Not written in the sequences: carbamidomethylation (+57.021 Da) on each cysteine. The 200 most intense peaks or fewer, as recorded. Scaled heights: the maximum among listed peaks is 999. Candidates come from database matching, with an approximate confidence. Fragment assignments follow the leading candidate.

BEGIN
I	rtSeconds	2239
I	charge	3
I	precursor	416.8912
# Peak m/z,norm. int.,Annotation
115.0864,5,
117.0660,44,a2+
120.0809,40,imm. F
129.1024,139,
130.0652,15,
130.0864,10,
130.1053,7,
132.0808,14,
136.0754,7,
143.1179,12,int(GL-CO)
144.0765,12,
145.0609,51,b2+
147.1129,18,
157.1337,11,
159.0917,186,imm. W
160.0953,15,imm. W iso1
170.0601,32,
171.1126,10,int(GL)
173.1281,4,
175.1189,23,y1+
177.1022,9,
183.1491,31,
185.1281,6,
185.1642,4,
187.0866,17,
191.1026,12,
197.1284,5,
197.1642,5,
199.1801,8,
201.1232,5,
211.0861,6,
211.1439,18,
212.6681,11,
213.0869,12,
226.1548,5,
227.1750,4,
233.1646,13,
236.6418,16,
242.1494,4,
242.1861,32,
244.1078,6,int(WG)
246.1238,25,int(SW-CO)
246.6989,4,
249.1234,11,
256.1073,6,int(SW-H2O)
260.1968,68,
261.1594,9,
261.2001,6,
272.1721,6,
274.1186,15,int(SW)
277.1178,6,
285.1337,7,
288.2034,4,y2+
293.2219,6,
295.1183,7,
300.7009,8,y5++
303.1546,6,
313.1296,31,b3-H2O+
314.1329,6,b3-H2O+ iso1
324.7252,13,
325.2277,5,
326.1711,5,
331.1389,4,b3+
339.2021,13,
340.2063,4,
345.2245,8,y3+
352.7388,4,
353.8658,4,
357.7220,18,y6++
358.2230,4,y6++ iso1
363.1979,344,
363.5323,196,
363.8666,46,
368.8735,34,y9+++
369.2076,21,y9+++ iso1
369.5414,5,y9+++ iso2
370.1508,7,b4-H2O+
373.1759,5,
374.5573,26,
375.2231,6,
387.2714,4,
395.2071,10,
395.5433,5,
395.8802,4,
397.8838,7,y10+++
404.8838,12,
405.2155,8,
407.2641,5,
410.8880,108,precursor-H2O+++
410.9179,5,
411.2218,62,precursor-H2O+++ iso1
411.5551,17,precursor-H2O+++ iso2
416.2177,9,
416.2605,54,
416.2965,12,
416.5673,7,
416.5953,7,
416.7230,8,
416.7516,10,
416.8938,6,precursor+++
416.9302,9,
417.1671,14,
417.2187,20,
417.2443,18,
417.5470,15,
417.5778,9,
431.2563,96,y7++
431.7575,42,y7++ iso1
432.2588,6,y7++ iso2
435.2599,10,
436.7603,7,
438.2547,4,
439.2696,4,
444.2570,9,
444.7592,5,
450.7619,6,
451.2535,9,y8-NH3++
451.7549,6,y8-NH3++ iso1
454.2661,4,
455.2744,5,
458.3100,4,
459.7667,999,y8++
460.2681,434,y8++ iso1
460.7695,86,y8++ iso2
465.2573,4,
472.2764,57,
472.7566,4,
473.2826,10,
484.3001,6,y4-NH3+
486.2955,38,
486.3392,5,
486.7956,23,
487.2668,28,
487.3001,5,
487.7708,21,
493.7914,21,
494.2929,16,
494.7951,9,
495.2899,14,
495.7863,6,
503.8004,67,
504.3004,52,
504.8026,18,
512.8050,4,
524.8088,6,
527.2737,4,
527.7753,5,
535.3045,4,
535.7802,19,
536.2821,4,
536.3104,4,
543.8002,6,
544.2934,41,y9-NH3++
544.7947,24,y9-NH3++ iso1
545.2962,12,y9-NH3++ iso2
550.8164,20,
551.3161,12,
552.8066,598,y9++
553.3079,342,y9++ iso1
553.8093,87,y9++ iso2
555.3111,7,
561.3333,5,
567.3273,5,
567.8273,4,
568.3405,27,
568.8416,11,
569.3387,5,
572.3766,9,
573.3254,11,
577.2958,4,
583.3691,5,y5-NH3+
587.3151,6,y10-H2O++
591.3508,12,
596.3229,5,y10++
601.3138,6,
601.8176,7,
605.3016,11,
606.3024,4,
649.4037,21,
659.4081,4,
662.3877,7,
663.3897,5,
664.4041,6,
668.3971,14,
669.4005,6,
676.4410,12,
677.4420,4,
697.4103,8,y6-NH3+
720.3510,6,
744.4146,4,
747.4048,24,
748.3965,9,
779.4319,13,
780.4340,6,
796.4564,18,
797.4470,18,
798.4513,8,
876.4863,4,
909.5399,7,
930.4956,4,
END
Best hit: GSWGFNVRGLR (prob. 0.99)
Modified residues: none | Backbone bonds with an ion: 9 of 10 | Precursor neutral mass: 1247.652 Da

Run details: Method used for fragmentation: HCD. Sample: chemically synthesised peptides.